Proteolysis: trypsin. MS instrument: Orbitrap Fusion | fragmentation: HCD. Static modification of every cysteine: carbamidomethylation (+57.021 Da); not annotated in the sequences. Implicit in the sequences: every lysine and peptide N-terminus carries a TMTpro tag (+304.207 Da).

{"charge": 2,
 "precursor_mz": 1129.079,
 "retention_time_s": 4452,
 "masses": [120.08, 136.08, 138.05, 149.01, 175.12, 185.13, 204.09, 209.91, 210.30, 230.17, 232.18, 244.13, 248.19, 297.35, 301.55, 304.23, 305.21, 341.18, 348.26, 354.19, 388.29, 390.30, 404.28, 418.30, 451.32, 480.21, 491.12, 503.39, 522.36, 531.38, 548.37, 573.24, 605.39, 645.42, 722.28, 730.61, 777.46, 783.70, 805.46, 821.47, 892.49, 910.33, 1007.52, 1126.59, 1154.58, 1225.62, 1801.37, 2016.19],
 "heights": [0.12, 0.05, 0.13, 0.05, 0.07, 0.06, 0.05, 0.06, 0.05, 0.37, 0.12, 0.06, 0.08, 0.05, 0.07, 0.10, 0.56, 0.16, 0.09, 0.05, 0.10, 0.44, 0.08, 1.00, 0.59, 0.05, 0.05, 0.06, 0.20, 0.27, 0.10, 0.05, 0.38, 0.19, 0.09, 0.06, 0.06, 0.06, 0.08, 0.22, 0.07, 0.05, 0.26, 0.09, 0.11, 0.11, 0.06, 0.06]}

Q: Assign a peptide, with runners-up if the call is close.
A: LLNCSDFAFTDM(ox)AK, very high

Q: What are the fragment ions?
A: 120.08 [Imm-F]; 305.21 [whole tag]; 390.30 [a1]; 418.30 [b1]; 451.32 [y1]; 503.39 [a2]; 522.36 [y2]; 531.38 [b2]; 605.39 [y3-CH4SO]; 645.42 [b3]; 777.46 [a4]; 805.46 [b4]; 821.47 [y5-CH4SO]; 892.49 [b5]; 1007.52 [b6]; 1126.59 [a7]; 1154.58 [b7]; 1225.62 [b8]